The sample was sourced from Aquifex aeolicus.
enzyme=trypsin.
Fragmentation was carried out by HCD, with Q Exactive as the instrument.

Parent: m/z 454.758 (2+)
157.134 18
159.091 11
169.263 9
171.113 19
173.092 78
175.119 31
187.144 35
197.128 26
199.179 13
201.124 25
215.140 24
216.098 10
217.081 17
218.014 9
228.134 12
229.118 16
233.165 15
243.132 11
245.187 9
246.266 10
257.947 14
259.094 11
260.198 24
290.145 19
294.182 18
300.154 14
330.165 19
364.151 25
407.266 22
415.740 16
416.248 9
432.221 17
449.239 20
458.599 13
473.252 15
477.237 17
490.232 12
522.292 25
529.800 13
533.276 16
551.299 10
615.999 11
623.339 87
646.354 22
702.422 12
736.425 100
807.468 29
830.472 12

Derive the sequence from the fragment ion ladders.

Neutral mass 907.501 Da (precursor m/z 454.758, 2+).

Starting from water plus a proton (19.018), the y series reads from the C-terminus:
y2 260.198: +241.180 = possibly K + L/I
y3 407.266: +147.068 = F
y4 522.292: +115.026 = D
y5 623.339: +101.047 = T
y6 736.425: +113.086 = L/I
y7 807.468: +71.043 = A
The last y ion falls 101.04 short of MH+, which corresponds to T

Putting the steps together: TALTDF<gap 241.180>. This is not a full sequence. L = Leu or Ile.

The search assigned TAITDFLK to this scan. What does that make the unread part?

The gap of 241.180 is LK, calculated 241.179.
Total: 907.501 Da calculated, 907.501 Da from the precursor.

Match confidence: firm, 99%
Fragment assignments: b2 at 173.092, y2 at 260.198, int. ITD at 330.165, int. TDF at 364.151, y3 at 407.266, int. ITDF at 477.237, y4 at 522.292, y5 at 623.339, y6 at 736.425, y7 at 807.468